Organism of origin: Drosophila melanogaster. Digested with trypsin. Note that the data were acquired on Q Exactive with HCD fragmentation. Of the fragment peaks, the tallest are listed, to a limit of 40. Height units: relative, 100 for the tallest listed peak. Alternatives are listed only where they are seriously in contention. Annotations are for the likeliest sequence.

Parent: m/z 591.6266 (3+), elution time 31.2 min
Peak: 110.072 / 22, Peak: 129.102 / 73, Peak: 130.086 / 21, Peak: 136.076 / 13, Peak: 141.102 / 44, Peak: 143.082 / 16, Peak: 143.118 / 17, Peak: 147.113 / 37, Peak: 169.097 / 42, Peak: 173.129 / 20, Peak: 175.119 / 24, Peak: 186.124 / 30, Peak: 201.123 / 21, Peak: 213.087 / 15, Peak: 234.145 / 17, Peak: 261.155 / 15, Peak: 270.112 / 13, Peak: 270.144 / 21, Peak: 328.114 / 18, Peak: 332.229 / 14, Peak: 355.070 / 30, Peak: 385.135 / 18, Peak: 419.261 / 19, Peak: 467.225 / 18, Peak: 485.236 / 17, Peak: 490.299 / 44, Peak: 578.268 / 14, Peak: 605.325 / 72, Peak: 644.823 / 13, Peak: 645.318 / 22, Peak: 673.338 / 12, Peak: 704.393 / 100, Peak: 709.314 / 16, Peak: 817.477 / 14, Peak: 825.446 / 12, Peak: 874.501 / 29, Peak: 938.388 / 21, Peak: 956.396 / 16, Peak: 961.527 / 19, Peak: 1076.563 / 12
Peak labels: 704.393 [y7+], 129.102 [y1-H2O+], 605.325 [y6+], 490.299 [y5+], 141.102 [a2+], 169.097 [b2+], 147.113 [y1+], 186.124 [int GK], 874.501 [y9+], 270.144 [b3+], 130.086 [y1-NH3+], 938.388 [b11-H2O+], 961.527 [y10+], 419.261 [y4+], 328.114 [int PDD], 385.135 [int GPDD], 467.225 [b6-H2O+], 485.236 [b6+], 956.396 [b11+], 213.087 [int PD], 332.229 [y3+], 817.477 [y8+], 644.823 [y13++], 1076.563 [y11+], 673.338 [y14++]
Best candidate: PATSAGPDDSGIVDASGKK - near certain, 99%
Molecular formula: C73H121N21O30
Precursor error: -0.5 ppm
Matched intensity: 73%
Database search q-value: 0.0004
Observed mass: 1771.858 Da
Residues whose order the peaks leave open: P1-A2, S4-A5, P7-D8, G17-K18